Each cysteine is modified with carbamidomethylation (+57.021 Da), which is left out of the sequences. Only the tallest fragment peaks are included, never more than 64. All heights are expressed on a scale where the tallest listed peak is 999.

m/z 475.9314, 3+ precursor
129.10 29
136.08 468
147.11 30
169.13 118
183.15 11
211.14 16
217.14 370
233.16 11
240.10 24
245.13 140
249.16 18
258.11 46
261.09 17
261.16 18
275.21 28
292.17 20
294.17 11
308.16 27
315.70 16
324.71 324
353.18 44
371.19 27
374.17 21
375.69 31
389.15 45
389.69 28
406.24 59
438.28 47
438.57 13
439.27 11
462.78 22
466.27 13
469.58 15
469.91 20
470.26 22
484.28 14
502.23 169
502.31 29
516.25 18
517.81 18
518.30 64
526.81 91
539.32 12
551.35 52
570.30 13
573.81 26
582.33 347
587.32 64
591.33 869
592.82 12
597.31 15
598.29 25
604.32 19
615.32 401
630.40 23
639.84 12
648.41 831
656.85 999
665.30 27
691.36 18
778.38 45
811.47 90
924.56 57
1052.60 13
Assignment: IMEQLYPLYKK, 99%
PTMs: none
Formula: C68H108N14O17S
Precursor error: -1.0 ppm
Bond coverage: 9 of 10
Measured neutral mass: 1424.772 Da
Order not fixed by the main ion series: L8-Y9
Identified fragments:
129.10 29 y1-H2O
136.08 468 immonium Y
147.11 30 y1
169.13 118 ?
183.15 11 internal-PL-CO
211.14 16 internal-PL
217.14 370 a2
233.16 11 ?
240.10 24 internal-EQ-H2O
245.13 140 b2
249.16 18 ?
258.11 46 internal-EQ
261.09 17 internal-ME
261.16 18 ?
275.21 28 y2
292.17 20 internal-YK
294.17 11 ?
308.16 27 ?
315.70 16 ?
324.71 324 y5^2
353.18 44 internal-EQL-H2O
371.19 27 internal-EQL
374.17 21 b3
375.69 31 ?
389.15 45 internal-MEQ
389.69 28 ?
406.24 59 y6^2
438.28 47 ?
438.57 13 ?
439.27 11 ?
462.78 22 y7^2
466.27 13 ?
469.58 15 ?
469.91 20 ?
470.26 22 prec-NH3^3
484.28 14 ?
502.23 169 b4
502.31 29 internal-PLYK
516.25 18 ?
517.81 18 ?
518.30 64 y8-NH3^2
526.81 91 y8^2
539.32 12 ?
551.35 52 y4
570.30 13 ?
573.81 26 ?
582.33 347 y9-H2O^2
587.32 64 a5
591.33 869 y9^2
592.82 12 ?
597.31 15 b5-H2O
598.29 25 b5-NH3
604.32 19 ?
615.32 401 b5
630.40 23 ?
639.84 12 ?
648.41 831 y5
656.85 999 y10^2
665.30 27 ?
691.36 18 ?
778.38 45 b6
811.47 90 y6
924.56 57 y7
1052.60 13 y8

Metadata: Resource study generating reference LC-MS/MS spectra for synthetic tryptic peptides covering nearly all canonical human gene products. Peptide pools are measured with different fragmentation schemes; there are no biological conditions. Tandem mass spectra were obtained by HCD. Source: synthetic peptides.